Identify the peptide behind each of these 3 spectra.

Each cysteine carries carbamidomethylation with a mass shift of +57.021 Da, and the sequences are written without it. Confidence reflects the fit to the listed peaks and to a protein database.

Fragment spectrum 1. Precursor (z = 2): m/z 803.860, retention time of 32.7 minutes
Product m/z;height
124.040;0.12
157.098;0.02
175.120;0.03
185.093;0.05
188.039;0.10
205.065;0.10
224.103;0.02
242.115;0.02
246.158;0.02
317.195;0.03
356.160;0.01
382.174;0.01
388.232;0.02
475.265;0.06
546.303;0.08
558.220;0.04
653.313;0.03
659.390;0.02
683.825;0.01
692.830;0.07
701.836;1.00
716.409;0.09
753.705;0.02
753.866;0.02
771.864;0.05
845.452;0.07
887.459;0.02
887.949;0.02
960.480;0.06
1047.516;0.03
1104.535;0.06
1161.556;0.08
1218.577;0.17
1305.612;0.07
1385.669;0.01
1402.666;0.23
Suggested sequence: GM[Oxidation]PSGGGSDEGLASAAAR
Est. probability: 99%
Peaks accounted for: y1 175.120; y2 246.158; y3 317.195; y4 388.232; y5 475.265; y6 546.303; y7 659.390; y8 716.409; y9 845.452; y10 960.480; y11 1047.516; y12 1104.535; y13 1161.556; y14 1218.577; y15 1305.612; y15^2 653.313; y16 1402.666; y16^2 701.836; b2 205.065; y16-H2O^2 692.830; b5-CH4SO 382.174; precursor-CH4SO^2 771.864; PS-CO internal 157.098; PS internal 185.093; PSG-H2O internal 224.103; PSG internal 242.115; PSGGG internal 356.160

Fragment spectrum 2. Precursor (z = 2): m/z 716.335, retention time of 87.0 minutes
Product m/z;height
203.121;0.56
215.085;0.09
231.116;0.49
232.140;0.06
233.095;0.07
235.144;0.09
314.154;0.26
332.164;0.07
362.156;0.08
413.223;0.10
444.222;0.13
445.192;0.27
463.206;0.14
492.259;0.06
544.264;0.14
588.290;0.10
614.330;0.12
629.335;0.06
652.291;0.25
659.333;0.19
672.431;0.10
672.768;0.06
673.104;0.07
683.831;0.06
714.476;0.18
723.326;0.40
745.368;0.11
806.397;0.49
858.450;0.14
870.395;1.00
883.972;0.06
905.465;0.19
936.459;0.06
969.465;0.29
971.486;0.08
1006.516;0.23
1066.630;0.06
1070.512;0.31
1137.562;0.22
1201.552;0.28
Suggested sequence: MVMTVFACLM[Oxidation]GR
Est. probability: 99%
Peaks accounted for: y2 232.140; y4 492.259; y5 652.291; y6 723.326; y7 870.395; y8 969.465; y9 1070.512; y10 1201.552; b2 231.116; b3 362.156; b4 463.206; y5-CH4SO 588.290; y6-CH4SO 659.333; y7-CH4SO 806.397; y8-CH4SO 905.465; y9-CH4SO 1006.516; y10-CH4SO 1137.562; b4-H2O 445.192; b5-H2O 544.264; a2 203.121; MT-H2O internal 215.085; MT internal 233.095; VMT-H2O internal 314.154; VMT internal 332.164

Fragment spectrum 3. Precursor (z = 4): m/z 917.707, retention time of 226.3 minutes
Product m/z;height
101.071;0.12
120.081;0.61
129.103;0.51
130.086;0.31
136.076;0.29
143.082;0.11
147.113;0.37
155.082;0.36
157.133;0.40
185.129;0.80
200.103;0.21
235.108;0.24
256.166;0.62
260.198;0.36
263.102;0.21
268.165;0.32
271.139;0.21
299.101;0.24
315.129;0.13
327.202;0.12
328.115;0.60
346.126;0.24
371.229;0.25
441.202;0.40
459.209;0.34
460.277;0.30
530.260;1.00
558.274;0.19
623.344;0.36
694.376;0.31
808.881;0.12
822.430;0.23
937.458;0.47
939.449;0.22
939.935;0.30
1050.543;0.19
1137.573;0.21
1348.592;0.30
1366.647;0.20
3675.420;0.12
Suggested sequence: LAAAQADM[Oxidation]ESSKEPGLFDVVIINDSLDQAYAELK
Est. probability: 90%
Peaks accounted for: y1 147.113; y2 260.198; y4 460.277; y5 623.344; y6 694.376; y7 822.430; y8 937.458; y9 1050.543; y10 1137.573; y12 1366.647; b2 185.129; b3 256.166; b4 327.202; b13 1348.592; b18^2 939.449; y1-H2O 129.103; y1-NH3 130.086; y3-H2O 371.229; a2 157.133; AA internal 143.082; PG internal 155.082; AQ internal 200.103; AY internal 235.108; FD internal 263.102; PGL internal 268.165; AAQ internal 271.139; QAD internal 315.129; PGLFD internal 530.260; immonium Q 101.071; immonium F 120.081; immonium Y 136.076

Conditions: In terms of species, the sample is from Homo sapiens. Proteolysis was carried out with trypsin. For these spectra the fragmentation method was HCD.